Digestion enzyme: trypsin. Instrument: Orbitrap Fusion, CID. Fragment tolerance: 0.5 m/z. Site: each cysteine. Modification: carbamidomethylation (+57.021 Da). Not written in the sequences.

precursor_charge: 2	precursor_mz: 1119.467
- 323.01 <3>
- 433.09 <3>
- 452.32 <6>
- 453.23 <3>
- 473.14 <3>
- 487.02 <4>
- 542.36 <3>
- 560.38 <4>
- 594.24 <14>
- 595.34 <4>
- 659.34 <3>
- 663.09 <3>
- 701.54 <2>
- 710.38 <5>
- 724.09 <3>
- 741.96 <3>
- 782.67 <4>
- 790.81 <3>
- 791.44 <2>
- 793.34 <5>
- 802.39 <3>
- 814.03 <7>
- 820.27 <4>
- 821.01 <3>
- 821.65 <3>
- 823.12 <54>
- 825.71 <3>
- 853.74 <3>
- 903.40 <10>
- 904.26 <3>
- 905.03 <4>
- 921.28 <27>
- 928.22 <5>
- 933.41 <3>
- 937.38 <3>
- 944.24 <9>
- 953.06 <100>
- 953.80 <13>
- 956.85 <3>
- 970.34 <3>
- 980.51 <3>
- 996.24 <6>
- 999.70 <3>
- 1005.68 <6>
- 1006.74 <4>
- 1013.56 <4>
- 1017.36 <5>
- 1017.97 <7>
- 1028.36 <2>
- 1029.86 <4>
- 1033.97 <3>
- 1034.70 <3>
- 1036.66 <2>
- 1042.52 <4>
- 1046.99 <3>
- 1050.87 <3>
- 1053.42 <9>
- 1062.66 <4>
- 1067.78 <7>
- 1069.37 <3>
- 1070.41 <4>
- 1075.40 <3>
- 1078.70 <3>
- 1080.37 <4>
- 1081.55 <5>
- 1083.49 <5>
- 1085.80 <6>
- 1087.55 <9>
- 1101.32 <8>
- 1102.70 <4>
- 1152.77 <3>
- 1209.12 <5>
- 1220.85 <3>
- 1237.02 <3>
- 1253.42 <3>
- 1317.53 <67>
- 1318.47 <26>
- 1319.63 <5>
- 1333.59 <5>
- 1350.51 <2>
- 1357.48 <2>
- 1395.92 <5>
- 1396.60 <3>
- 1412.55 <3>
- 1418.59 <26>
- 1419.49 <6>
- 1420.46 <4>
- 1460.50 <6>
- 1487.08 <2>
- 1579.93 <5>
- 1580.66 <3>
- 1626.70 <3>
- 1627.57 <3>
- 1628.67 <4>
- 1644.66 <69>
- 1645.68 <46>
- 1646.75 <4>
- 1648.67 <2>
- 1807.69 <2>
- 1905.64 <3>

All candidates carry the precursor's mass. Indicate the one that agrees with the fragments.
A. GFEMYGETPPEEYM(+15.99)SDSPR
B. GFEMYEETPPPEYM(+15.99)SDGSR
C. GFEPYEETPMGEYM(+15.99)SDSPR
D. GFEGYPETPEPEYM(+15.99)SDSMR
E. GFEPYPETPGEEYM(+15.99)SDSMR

Chosen: E (GFEPYPETPGEEYM(+15.99)SDSMR). How many b and y ions does each candidate match? 3 for A, 2 for B, 8 for C, 8 for D and 19 for E.

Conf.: very likely
Assignments: b5 at 594.24 | y11 2+ at 659.34 | b7-H2O at 802.39 | b7 at 820.27 | y14 2+ at 823.12 | b8-H2O at 903.40 | b8-H2O isotope at 904.26 | b8 at 921.28 | y16-H2O 2+ or y16-NH3 2+ at 944.24 | y16 2+ at 953.06 | b10 at 1075.40 | y11 at 1317.53 | y11 isotope at 1318.47 | b12 at 1333.59 | y12 at 1418.59 | y12 isotope at 1419.49 | y14 at 1644.66 | y14 isotope at 1645.68 | y15 at 1807.69